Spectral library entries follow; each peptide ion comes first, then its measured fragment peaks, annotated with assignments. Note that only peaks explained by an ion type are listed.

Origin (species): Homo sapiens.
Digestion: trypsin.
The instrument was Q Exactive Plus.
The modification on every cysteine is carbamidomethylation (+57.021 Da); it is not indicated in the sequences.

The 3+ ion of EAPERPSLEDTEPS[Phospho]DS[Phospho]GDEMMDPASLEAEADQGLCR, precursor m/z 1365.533
  141.102   3 AP-28 internal
  169.096   8 AP internal
  175.118   8 y1
  201.086   2 b2
  213.085   2 DP internal
  227.101   2 PE internal
  238.118   7 PAS-18 internal
  256.128   8 PAS internal
  335.148   9 y2
  383.202   7 PER internal
  448.232   3 y3
  498.254   4 PASLE internal
  505.255   20 y4
  583.282   13 b5
  616.287   10 y5-17
  633.311   53 y5
  748.339   30 y6
  758.855   28 y14^2
  819.374   45 y7
  948.419   33 y8
  1009.487   11 b9
  1019.454   67 y9
  1124.517   20 b10
  1148.493   63 y10
  1225.562   13 b11
  1261.579   29 y11
  1326.618   12 a12
  1336.596   49 b12-18
  1348.609   50 y12
  1354.609   99 b12
  1419.654   13 y13
  1516.700   100 y14
  1631.728   29 y15
Confidence in the match: very high, 98%